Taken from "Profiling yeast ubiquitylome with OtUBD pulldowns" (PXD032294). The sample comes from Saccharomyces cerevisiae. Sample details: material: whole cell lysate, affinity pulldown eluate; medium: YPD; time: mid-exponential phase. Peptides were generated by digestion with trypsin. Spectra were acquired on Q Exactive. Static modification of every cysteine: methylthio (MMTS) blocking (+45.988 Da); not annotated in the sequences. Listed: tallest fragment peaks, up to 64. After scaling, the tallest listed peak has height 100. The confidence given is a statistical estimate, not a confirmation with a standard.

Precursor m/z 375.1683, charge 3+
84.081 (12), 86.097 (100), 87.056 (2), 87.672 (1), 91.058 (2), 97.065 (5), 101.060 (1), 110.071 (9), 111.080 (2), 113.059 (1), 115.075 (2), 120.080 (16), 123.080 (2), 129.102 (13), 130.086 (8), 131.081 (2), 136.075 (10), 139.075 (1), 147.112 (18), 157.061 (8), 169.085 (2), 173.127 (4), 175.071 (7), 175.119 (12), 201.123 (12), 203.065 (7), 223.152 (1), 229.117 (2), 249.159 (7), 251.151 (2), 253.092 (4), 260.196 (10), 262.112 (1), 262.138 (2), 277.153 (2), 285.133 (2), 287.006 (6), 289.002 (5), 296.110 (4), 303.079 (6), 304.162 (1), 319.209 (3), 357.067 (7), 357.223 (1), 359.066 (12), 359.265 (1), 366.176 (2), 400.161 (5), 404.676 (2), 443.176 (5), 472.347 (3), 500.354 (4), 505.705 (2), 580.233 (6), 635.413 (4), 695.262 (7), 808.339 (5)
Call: ISDLDHFCK (almost certain, 99%)
Calculated monoisotopic mass: 1122.4838 Da
Precursor mass error: -0.6 ppm
Explained intensity: 66%
Bond coverage: 8 of 8
Source protein: RQC trigger complex helicase SLH1 (SLH1, P53327)
Protein positions: 272-280
Protein's organism: Saccharomyces cerevisiae
Neutral mass: 1122.483 Da
Residues the ladder does not order: none
Fragment matches: 147.11: y1; 296.11: y2; 443.18: y3; 580.23: y4; 695.26: y5; 808.34: y6; 404.68: y6(2+); 505.71: y8(2+); 201.12: b2; 129.10: y1-H2O; 130.09: y1-NH3; 173.13: a2; 175.07: internal SD-CO; 203.07: internal SD; 229.12: internal DL; 253.09: internal DH; 285.13: internal HF; 366.18: internal LDH; 400.16: internal DHF; 84.08: immonium K-NH3; 86.10: immonium L/I; 110.07: immonium H; 120.08: immonium F